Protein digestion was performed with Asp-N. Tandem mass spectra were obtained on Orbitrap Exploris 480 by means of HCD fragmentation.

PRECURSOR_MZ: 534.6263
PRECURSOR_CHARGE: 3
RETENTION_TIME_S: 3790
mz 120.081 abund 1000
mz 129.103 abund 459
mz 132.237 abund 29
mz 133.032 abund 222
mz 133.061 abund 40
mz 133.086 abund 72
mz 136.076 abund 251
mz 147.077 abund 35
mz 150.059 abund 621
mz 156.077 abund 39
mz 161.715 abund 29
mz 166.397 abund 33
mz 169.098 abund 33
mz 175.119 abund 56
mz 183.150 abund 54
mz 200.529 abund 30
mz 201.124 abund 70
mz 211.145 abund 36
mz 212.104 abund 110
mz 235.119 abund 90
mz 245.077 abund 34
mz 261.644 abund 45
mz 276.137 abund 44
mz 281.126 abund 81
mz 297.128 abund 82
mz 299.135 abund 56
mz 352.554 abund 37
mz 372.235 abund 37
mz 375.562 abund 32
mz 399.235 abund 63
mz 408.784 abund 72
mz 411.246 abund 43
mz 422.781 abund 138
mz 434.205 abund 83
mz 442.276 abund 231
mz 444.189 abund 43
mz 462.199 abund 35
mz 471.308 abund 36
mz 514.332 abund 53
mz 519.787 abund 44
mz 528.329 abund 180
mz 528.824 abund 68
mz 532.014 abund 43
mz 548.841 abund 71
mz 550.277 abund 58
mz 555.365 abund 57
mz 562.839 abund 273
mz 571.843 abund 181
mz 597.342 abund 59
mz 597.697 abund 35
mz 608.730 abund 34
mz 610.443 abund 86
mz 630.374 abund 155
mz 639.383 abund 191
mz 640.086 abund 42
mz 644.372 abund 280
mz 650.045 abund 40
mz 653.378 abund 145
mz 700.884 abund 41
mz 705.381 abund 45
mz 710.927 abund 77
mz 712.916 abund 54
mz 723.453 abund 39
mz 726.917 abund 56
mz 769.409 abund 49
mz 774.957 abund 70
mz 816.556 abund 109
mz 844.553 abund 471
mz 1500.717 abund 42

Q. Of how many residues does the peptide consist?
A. Length: 13 residues.

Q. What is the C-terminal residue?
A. Methionine, i.e. M.

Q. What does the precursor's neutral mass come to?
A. 1600.857 Da, the result of (m/z minus 1.00728) times 3.

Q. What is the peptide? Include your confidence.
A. {"LKRLVPHPNSYFM": "firm, 99%"}

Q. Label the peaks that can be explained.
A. Imm-F 120.081, y(1) 150.059, b(7) 844.553, b(11)-18(2+) 644.372, b(10)-18(2+) 562.839, Imm-Y 136.076, b(10)(2+) 571.843, b(9)(2+) 528.329, b(11)(2+) 653.378, b(7)(2+) 422.781, internal PN 212.104, a(7) 816.556, internal PH 235.119, b(5) 610.443, y(2) 297.128, internal PNS-18 281.126, b(12)(2+) 726.917, internal PNS 299.135, b(8)(2+) 471.308, internal PNSY 462.199

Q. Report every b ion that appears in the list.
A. b5, b7, b8, b9, b10, b11 and b12.

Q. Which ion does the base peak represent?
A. What appears at m/z 120.081 is Imm-F, namely the immonium ion of phenylalanine.

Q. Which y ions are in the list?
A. y1 and y2.

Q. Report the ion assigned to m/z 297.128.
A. It is y(2) at m/z 297.128: the last 2 residues (FM), charge 1+.